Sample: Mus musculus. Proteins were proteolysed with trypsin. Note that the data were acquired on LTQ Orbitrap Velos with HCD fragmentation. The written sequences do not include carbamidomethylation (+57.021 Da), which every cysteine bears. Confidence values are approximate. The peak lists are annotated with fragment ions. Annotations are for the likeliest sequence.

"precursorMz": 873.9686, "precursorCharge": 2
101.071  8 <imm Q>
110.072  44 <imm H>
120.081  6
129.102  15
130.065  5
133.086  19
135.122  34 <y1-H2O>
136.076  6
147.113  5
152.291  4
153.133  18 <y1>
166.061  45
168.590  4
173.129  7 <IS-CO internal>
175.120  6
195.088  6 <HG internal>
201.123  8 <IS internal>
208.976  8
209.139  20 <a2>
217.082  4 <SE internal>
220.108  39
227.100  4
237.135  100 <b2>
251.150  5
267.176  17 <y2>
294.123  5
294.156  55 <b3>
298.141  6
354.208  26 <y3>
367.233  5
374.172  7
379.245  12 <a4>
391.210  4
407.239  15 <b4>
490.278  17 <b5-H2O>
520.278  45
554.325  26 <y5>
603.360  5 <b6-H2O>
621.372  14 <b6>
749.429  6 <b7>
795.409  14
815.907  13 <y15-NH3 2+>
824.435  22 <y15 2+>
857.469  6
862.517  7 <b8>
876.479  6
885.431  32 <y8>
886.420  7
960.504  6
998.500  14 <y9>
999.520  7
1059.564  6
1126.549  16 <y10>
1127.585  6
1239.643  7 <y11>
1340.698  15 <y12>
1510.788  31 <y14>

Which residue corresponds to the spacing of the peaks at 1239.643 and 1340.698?
The interval measures 101.055 and matches threonine (T), residue mass 101.048.

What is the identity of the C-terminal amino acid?
K (lysine).

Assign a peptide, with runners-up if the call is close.
VHGLTLQISEDSLSNK[Label:13C(6)] [99%]